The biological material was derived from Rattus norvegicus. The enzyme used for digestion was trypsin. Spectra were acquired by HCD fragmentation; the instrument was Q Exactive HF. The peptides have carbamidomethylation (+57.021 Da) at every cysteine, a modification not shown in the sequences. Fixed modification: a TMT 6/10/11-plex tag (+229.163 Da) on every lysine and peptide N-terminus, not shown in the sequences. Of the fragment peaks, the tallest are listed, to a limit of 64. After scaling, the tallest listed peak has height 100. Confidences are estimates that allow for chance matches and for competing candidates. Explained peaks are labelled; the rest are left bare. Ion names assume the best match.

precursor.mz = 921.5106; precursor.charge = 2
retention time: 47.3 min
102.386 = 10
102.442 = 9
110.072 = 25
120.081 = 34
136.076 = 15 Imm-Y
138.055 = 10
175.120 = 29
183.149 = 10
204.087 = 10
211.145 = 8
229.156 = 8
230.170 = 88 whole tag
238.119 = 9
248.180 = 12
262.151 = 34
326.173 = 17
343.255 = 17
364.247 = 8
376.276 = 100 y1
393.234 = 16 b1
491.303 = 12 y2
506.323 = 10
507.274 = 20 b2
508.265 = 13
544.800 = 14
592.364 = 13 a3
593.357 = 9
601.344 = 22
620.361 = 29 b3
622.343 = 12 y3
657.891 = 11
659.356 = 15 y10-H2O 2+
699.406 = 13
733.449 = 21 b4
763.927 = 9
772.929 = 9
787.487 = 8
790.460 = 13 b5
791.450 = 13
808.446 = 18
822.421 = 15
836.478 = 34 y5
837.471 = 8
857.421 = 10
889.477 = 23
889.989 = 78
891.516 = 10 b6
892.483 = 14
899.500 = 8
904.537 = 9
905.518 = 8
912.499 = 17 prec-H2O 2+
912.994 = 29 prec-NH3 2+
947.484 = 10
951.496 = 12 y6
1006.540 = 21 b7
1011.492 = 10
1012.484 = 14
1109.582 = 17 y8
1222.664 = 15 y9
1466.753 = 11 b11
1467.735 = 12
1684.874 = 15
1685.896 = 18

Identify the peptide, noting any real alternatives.
YNILGTN[Deamidated]TIMDK, 0.99

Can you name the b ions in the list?
b1, b2, b3, b4, b5, b6, b7 and b11.

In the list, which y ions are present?
y1, y2, y3, y5, y6, y8 and y9.

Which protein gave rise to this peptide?
Heterogeneous nuclear ribonucleoprotein U (Hnrnpu, Q6IMY8), residues 499 to 510.